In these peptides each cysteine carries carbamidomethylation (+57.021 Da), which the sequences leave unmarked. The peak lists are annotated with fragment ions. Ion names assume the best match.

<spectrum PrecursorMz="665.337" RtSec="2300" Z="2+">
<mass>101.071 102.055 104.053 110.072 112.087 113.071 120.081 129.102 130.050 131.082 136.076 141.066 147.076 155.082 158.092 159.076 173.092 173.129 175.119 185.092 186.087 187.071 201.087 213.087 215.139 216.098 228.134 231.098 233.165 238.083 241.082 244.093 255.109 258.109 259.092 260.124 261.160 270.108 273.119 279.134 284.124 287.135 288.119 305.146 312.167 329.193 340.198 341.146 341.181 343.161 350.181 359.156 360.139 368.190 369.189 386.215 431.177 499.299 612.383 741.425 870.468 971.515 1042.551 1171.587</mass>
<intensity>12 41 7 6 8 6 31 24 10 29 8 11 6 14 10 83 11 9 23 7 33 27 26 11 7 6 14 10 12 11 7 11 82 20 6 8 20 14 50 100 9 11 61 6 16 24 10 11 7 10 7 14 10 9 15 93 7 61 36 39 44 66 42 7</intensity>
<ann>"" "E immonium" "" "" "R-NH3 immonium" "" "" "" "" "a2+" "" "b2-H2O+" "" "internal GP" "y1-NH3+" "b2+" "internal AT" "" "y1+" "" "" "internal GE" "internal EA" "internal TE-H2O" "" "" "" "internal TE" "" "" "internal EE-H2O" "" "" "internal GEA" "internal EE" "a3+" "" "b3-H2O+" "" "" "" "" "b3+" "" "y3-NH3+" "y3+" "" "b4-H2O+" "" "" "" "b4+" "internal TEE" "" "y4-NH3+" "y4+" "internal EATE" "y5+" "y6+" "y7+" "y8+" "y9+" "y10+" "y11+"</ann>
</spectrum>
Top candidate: TGEATEEILGPGR
Assignment confidence: confident
Modifications: none | Calculated mass: 1328.6572 Da | Intensity explained: 62% | Bond coverage: 10 of 12 | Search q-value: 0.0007 | Neutral mass: 1328.659 Da | Cleavage: one end was not made by the enzyme | Residues the ladder does not order: T1-G2, P11-G12

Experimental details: Source organism: Synechococcus elongatus PCC 7942 = FACHB-805. Sample conditions: strain: PCC 7942; material: isolated thylakoid membranes; genotype: wild type; medium: BG11; treatment: growth light (40 µmol photons m-2 s-1); time: 14 days. Proteins were proteolysed with trypsin. Data were collected on Q Exactive.